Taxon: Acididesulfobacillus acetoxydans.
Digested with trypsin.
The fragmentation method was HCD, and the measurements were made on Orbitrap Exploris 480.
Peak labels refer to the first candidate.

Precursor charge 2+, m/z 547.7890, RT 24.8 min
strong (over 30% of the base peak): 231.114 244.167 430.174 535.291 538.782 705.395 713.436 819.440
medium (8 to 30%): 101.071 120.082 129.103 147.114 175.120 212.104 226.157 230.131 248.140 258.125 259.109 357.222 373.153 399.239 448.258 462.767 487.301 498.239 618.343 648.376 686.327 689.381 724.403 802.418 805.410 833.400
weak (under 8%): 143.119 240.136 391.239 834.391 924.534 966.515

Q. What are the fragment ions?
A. 101.071 (a1) | 120.082 (imm. F) | 129.103 (y1-H2O) | 147.114 (y1) | 226.157 (y2-H2O) | 244.167 (y2) | 248.140 (a2) | 258.125 (b2-H2O) | 259.109 (b2-NH3) | 373.153 (b3-NH3) | 391.239 (y3) | 430.174 (b4-NH3) | 448.258 (y4) | 535.291 (y5) | 538.782 (precursor-H2O^2+) | 648.376 (y6) | 686.327 (b7-H2O) | 705.395 (y7) | 802.418 (y8-NH3) | 819.440 (y8) | 833.400 (b8-H2O) | 834.391 (b8-NH3) | 966.515 (y9)

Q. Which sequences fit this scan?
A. QFNGLSGFPK
Confidence: 99%
Likely interfering peptide: RIEPLDTEAMAQIR, charge 3, m/z 548.29; its peaks: 175.120 (y1) | 399.239 (b3) | 487.301 (y4) | 618.343 (y5) | 689.381 (y6) | 724.403 (b6)